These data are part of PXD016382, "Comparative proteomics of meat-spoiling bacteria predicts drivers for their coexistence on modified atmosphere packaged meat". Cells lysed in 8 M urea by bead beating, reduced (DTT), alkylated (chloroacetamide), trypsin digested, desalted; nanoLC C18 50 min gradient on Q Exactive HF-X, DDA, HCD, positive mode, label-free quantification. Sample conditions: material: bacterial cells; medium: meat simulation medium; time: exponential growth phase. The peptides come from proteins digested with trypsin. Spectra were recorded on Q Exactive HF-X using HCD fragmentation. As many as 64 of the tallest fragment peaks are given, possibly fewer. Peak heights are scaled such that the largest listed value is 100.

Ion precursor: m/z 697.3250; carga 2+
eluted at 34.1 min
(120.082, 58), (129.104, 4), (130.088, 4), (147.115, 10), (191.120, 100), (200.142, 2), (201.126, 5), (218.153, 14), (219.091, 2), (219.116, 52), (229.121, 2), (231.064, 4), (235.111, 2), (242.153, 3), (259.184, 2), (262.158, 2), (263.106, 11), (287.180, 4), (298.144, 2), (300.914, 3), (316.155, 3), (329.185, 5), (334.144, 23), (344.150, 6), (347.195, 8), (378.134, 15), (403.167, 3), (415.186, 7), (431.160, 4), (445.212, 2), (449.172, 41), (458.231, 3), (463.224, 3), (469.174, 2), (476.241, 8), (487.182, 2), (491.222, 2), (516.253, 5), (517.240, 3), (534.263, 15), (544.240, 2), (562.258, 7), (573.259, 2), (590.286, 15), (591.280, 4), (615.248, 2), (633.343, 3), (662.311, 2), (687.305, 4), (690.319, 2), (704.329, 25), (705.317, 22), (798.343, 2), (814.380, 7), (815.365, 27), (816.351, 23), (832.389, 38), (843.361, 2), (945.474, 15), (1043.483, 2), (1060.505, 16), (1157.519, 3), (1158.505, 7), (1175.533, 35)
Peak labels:
120.082  F immonium
129.104  y1-H2O
130.088  y1-NH3
147.115  y1
191.120  a2
200.142  y2-H2O
201.126  y2-NH3
218.153  y2
219.116  b2
229.121  internal DI
231.064  internal DD
235.111  internal FD-CO
242.153  internal IQ
263.106  internal FD
329.185  y3-H2O
334.144  b3
344.150  internal DDI
347.195  y3
378.134  internal FDD
431.160  b4-H2O
449.172  b4
458.231  y4-H2O
476.241  y4
487.182  internal NNEE
491.222  internal FDDI
534.263  a5
562.258  b5
573.259  y5-NH3
590.286  y5
687.305  y6-NH3
690.319  b6
704.329  y6
814.380  y7-H2O
815.365  y7-NH3
832.389  y7
945.474  y8
1043.483  y9-NH3
1060.505  y9
1157.519  y10-H2O
1158.505  y10-NH3
1175.533  y10
Likeliest peptide: AFDDIQNNEEAK
ID confidence: almost certain
Molecular formula: C58H88N16O24; Theoretical neutral mass: 1392.6157 Da; Share of listed intensity explained: 85%; Bonds covered: 10 of 11; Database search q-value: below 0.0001